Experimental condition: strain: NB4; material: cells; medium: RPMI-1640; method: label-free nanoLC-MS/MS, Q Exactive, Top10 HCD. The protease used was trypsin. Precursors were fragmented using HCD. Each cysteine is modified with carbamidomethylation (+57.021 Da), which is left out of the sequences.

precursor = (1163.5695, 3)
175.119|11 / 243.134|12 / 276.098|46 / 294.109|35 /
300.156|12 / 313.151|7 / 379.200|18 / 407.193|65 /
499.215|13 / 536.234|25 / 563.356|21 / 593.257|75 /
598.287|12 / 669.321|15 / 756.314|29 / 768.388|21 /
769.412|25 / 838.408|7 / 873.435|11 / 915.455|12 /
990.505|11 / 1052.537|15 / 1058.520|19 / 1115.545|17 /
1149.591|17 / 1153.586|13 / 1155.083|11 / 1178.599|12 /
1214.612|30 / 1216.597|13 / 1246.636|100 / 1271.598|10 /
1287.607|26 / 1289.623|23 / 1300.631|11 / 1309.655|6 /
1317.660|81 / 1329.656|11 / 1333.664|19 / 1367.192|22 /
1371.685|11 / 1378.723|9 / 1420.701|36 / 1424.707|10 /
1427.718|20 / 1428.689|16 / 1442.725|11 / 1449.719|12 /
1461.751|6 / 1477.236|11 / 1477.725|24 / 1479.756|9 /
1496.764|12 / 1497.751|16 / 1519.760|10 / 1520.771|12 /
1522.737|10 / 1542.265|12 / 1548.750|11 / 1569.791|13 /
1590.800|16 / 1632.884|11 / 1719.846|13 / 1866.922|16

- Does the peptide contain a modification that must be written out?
  Yes - carbamylation on the N-terminus.

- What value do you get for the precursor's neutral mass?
  (m/z − 1.00728) × 3 = 3487.687 Da.

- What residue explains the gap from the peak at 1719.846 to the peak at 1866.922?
  The distance between the peaks is 147.076, which fits the residue mass of phenylalanine (F), 147.068.

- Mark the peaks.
  175.119 y1, 243.134 int. IE, 276.098 b2-18, 294.109 b2, 300.156 int. IEG, 313.151 int. PSQ, 379.200 a3, 407.193 b3, 499.215 int. PSQAD, 536.234 b4, 593.257 b5, 598.287 int. PSQADV, 756.314 b6, 769.412 y6, 1052.537 y9, 1149.591 y10, 1216.597 y23-18^2, 1246.636 y11, 1317.660 y25^2, 1333.664 y12, 1367.192 y26^2, 1420.701 y13, 1477.236 y28^2, 1477.725 y28^2 isotope, 1519.760 y14, 1520.771 y14 isotope, 1590.800 y15, 1719.846 y16, 1866.922 y17

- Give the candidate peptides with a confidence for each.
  {"[Carbamyl]-SYIEGYVPSQADVAVFEAVSSPPPADLCHALR": 0.99}

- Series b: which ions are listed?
  b2, b3, b4, b5 and b6.

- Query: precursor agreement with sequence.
  Compared with the calculated m/z (1163.5645), the error amounts to +4.3 ppm.

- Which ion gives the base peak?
  m/z 1246.636 is y11: the last 11 residues (PPPADLCHALR), charge 1+.